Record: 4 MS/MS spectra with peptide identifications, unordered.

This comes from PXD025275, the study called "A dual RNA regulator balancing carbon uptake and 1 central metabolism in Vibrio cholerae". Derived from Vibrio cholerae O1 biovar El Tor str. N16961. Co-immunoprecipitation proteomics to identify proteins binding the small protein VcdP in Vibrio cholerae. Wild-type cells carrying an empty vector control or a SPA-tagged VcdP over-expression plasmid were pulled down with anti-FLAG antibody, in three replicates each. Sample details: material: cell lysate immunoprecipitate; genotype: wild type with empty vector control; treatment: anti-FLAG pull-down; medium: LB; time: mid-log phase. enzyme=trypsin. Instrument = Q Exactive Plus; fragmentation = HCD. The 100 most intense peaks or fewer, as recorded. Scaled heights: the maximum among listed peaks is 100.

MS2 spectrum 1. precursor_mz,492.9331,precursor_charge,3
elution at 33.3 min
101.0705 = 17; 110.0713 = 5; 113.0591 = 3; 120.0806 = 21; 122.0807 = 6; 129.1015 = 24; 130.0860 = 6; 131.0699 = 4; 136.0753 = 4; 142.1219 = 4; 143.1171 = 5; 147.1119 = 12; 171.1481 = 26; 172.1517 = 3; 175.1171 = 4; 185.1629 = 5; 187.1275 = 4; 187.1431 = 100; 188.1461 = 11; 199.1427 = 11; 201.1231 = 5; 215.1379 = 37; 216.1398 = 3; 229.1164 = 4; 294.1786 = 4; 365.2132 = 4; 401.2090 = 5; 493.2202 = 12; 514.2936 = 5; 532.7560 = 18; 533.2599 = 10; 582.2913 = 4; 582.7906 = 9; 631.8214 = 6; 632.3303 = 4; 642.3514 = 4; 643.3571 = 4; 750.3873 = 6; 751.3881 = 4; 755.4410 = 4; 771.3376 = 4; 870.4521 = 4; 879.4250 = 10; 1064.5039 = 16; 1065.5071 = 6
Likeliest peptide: TLVVGQEHTFAFK
Posterior probability: 99%
Chemical formula: C69H105N17O19 | Bond coverage: 8 of 12 | Protein match: PTS system, N-acetylglucosamine-specific IIABC component (VC_0995, Q9KTA8) | Residues: 234-246
Labelled peaks: 101.07 -> Q immonium, 110.07 -> H immonium, 120.08 -> F immonium, 129.10 -> y1-H2O, 130.09 -> y1-NH3, 147.11 -> y1, 171.15 -> int(VV-CO), 172.15 -> int(VV-CO) iso1, 187.14 -> a2, 188.15 -> a2 iso1, 199.14 -> int(VV), 215.14 -> b2, 216.14 -> b2 iso1, 294.18 -> y2, 365.21 -> y3, 532.76 -> y9^2, 533.26 -> y9^2 iso1, 582.29 -> y10^2, 631.82 -> y11^2, 750.39 -> y6, 751.39 -> y6 iso1, 879.43 -> y7, 1064.50 -> y9, 1065.51 -> y9 iso1

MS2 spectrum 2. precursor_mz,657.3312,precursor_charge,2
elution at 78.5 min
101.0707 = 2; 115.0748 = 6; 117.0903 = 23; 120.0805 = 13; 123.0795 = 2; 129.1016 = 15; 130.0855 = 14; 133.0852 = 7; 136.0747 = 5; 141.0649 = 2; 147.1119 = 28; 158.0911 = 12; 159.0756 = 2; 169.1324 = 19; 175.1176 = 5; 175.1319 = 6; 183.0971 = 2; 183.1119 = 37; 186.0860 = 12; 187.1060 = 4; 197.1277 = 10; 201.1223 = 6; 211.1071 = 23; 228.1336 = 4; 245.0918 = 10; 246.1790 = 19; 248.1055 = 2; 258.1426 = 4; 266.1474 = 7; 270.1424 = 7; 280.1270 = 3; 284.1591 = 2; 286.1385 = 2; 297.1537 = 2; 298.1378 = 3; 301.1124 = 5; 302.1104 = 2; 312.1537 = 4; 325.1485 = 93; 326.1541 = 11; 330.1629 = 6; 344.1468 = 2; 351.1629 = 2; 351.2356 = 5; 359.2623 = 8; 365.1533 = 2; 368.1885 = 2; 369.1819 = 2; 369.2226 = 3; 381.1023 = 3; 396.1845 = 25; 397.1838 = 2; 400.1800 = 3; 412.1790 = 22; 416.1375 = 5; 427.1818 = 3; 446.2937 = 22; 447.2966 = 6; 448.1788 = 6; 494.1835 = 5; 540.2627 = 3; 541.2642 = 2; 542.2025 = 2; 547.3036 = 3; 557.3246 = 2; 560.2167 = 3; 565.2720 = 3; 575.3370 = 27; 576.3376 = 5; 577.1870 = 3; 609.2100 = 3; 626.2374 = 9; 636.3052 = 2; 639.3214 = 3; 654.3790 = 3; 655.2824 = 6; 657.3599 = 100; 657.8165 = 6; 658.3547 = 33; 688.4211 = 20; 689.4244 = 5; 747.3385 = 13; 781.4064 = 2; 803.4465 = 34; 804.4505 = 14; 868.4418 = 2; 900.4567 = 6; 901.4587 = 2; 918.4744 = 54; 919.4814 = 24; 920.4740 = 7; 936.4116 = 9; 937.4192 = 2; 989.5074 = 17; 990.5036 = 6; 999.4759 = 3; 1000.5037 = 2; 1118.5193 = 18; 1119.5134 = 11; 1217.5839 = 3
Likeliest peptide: [Gln->pyro-Glu]-QVNADDIESLVK
Posterior probability: 99%
Chemical formula: C56H92N14O22 | Bond coverage: 10 of 11 | Protein match: Carboxynorspermidine synthase (VC_1624, Q9KRL3) | Residues: 63-74
Labelled peaks: 101.07 -> Q immonium, 129.10 -> y1-H2O, 130.09 -> y1-NH3, 147.11 -> y1, 158.09 -> int(NA-CO), 183.11 -> a2, 186.09 -> int(NA), 201.12 -> int(SL), 211.11 -> b2, 246.18 -> y2, 297.15 -> a3, 301.11 -> int(NAD), 312.15 -> int(IES-H2O), 325.15 -> b3, 326.15 -> b3 iso1, 330.16 -> int(IES), 359.26 -> y3, 368.19 -> a4, 396.18 -> b4, 397.18 -> b4 iso1, 400.18 -> int(VNAD), 416.14 -> int(NADD), 446.29 -> y4, 447.30 -> y4 iso1, 494.18 -> b5-NH3, 557.32 -> y5-H2O, 575.34 -> y5, 576.34 -> y5 iso1, 609.21 -> b6-NH3, 626.24 -> b6, 688.42 -> y6, 689.42 -> y6 iso1, 803.45 -> y7, 804.45 -> y7 iso1, 900.46 -> y8-H2O, 901.46 -> y8-H2O iso1, 918.47 -> y8, 919.48 -> y8 iso1, 989.51 -> y9, 990.50 -> y9 iso1

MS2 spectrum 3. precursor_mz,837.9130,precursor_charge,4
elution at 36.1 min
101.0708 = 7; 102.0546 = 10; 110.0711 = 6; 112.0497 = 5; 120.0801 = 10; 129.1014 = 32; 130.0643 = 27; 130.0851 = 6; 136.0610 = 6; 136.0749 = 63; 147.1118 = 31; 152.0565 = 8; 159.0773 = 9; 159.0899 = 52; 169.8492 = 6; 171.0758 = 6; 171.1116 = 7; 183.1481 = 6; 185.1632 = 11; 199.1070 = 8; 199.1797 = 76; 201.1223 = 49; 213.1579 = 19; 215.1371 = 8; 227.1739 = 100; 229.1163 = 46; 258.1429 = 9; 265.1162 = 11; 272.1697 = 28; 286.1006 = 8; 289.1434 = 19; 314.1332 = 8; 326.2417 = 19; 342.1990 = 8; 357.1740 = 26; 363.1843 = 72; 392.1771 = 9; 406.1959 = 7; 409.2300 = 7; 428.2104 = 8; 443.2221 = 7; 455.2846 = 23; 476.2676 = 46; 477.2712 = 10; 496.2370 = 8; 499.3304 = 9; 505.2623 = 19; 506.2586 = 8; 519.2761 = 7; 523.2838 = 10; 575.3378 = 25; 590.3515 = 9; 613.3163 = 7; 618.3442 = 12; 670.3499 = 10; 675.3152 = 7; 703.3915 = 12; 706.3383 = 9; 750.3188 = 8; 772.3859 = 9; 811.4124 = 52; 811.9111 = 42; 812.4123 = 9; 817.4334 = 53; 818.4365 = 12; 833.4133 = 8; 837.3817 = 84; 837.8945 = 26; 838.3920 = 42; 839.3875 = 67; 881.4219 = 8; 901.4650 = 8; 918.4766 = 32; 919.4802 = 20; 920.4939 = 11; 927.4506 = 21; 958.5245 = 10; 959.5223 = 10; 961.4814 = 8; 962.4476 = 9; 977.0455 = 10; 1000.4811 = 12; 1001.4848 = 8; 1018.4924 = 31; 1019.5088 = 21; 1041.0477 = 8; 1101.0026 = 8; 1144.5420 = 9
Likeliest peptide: ILVEYPDTSLVIEGHTDSTGSDTTNQVLSEK
Posterior probability: 90%
Chemical formula: C143H230N36O56 | Bond coverage: 12 of 30 | Protein match: Lipoprotein, putative (VC_1195, Q9KSR1) | Residues: 140-170
Labelled peaks: 101.07 -> Q immonium, 102.05 -> E immonium, 110.07 -> H immonium, 129.10 -> y1-H2O, 130.09 -> y1-NH3, 136.07 -> Y immonium, 147.11 -> y1, 185.16 -> int(LV-CO), 199.18 -> a2, 201.12 -> int(SL), 213.16 -> int(LV), 227.17 -> b2, 229.12 -> int(VE), 258.14 -> y2-H2O, 314.13 -> int(PDT), 326.24 -> b3, 342.20 -> int(LVE), 363.18 -> y3, 392.18 -> int(VEY), 443.22 -> int(TNQV), 455.28 -> b4, 476.27 -> y4, 477.27 -> y4 iso1, 505.26 -> int(LVEY), 575.34 -> y5, 590.35 -> a5, 613.32 -> int(PDTSLV), 618.34 -> b5, 703.39 -> y6, 817.43 -> y7, 818.44 -> y7 iso1, 833.41 -> precursor-H2O^4, 901.47 -> y8-NH3, 918.48 -> y8, 919.48 -> y8 iso1, 1000.48 -> b9-H2O, 1001.48 -> b9-H2O iso1, 1018.49 -> b9, 1101.00 -> y21-NH3^2

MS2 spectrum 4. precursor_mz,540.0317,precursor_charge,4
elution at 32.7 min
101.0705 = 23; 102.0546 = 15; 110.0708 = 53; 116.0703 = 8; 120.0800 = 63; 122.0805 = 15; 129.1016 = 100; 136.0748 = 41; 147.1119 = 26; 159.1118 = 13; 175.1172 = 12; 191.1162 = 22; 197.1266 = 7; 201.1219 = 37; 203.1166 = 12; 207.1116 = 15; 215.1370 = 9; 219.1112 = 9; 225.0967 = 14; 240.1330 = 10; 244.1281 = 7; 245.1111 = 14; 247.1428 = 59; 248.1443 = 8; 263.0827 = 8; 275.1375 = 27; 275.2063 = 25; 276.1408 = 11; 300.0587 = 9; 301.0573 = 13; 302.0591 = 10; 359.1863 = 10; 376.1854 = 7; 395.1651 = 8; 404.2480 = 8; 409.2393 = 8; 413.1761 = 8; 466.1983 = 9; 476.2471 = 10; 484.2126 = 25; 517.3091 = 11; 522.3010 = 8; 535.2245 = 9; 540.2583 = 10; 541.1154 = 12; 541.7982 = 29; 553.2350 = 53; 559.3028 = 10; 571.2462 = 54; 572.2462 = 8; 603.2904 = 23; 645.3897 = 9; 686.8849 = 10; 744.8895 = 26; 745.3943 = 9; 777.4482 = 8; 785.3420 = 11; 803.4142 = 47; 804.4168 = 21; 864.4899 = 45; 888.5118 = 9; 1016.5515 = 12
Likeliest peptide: HSTSASVDLDKELEQLEKK
Posterior probability: 99%
Chemical formula: C91H153N25O35 | Bond coverage: 10 of 18 | Protein match: Acetyl-coenzyme A carboxylase carboxyl transferase subunit alpha (accA, Q9KPW8) | Residues: 28-46
Labelled peaks: 101.07 -> Q immonium, 102.05 -> E immonium, 110.07 -> H immonium, 129.10 -> y1-H2O, 147.11 -> y1, 225.10 -> b2, 275.21 -> y2, 395.17 -> b4-H2O, 404.25 -> y3, 413.18 -> b4, 466.20 -> b5-H2O, 484.21 -> b5, 553.24 -> b6-H2O, 571.25 -> b6, 572.25 -> b6 iso1, 645.39 -> y5, 686.88 -> y11^2, 785.34 -> b8, 1016.55 -> y8